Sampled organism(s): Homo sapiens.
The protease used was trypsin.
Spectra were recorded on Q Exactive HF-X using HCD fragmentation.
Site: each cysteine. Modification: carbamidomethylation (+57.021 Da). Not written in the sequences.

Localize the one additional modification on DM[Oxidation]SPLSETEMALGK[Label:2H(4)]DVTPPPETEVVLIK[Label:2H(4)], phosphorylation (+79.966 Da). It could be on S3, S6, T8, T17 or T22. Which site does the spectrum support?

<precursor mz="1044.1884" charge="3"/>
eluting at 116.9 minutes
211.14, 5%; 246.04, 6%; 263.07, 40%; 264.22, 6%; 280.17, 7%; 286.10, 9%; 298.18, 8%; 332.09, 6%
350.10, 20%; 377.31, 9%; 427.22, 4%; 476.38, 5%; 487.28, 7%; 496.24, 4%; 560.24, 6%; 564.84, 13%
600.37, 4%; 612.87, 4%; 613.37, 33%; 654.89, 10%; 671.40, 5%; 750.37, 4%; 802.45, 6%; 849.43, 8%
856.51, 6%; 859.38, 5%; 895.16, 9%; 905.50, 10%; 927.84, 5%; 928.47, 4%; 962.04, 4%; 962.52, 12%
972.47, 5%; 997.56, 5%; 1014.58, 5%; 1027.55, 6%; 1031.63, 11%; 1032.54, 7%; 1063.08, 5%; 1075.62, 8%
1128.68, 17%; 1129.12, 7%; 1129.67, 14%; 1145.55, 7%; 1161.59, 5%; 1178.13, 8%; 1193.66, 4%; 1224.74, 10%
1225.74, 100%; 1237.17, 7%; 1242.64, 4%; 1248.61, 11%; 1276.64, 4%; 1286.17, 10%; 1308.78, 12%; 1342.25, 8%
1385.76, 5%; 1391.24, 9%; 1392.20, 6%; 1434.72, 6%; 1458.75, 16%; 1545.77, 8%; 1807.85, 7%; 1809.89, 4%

T17 is the modified position, so the peptide reads DM[Oxidation]SPLSETEMALGK[Label:2H(4)]DVT[Phospho]PPPETEVVLIK[Label:2H(4)]. Modification at T17 explains y11^2 at 613.37, y10 at 1128.68 and y11 at 1225.74; modification at T22 does not. ion(s): y16^2 at 905.50, y18^2 at 997.56 and y19^2 at 1063.08 | fits: T17 | does not fit: T8. The fragment evidence, y16^2 at 905.50, y19^2 at 1063.08 and y21^2 at 1178.13, agrees with T17 but not with S6.

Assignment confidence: 99%
Ion assignments: 211.14: PL internal, 263.07: b2, 264.22: y2, 280.17: SPL-H2O internal, 286.10: b3-CH4SO, 298.18: SPL internal, 332.09: b3-H2O, 350.10: b3, 377.31: y3, 427.22: PLSE internal, 476.38: y4, 496.24: b5-CH4SO, 560.24: b5, 564.84: y10^2, 613.37: y11^2, 654.89: y12-H3PO4^2, 856.51: y16-H3PO4^2, 905.50: y16^2, 962.04: y17^2, 997.56: y18^2, 1031.63: y9, 1063.08: y19^2, 1128.68: y10, 1129.12: y21-H3PO4^2, 1178.13: y21^2, 1193.66: y22-H3PO4^2, 1225.74: y11, 1237.17: y23-H3PO4^2, 1242.64: y22^2, 1286.17: y23^2, 1308.78: y12-H3PO4, 1342.25: y25-H3PO4^2, 1385.76: y26-H3PO4^2, 1391.24: y25^2, 1807.85: b17-H3PO4